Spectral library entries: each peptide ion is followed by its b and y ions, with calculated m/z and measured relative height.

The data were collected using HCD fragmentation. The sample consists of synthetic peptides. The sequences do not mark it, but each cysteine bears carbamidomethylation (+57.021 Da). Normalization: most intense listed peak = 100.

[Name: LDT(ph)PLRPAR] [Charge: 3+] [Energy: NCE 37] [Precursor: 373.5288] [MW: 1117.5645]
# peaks
172.108 / 3 (y3 2+)
175.119 / 71 (y1)
229.118 / 5 (b2)
246.156 / 4 (y2)
250.159 / 7 (y4 2+)
306.701 / 12 (y5 2+)
343.209 / 87 (y3)
355.227 / 100 (y6 2+)
499.310 / 2 (y4)
612.394 / 3 (y5)
709.447 / 3 (y6)

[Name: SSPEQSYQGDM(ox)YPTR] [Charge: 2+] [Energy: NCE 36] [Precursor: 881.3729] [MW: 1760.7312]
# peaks
175.071 / 8 (b2)
175.119 / 29 (y1)
272.124 / 4 (b3)
276.167 / 7 (y2)
373.219 / 100 (y3)
401.167 / 9 (b4)
492.216 / 1 (y8 2+)
529.225 / 5 (b5)
536.283 / 36 (y4)
616.257 / 4 (b6)
683.318 / 52 (y5)
779.321 / 2 (b7)
794.341 / 8 (y13 2+)
798.345 / 13 (y6)
855.367 / 81 (y7)
983.425 / 49 (y8)
1146.488 / 41 (y9)
1233.521 / 54 (y10)
1361.579 / 16 (y11)
1490.622 / 8 (y12)

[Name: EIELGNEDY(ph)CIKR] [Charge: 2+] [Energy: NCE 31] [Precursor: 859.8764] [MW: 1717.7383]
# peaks
175.119 / 33 (y1)
243.134 / 42 (b2)
303.214 / 7 (y2)
372.177 / 37 (b3)
617.750 / 42 (y9 2+)
674.292 / 58 (y10 2+)
738.813 / 15 (y11 2+)
819.358 / 31 (y5)
934.385 / 29 (y6)
1063.428 / 9 (y7)
1177.471 / 24 (y8)
1234.492 / 100 (y9)
1347.576 / 26 (y10)
1476.619 / 9 (y11)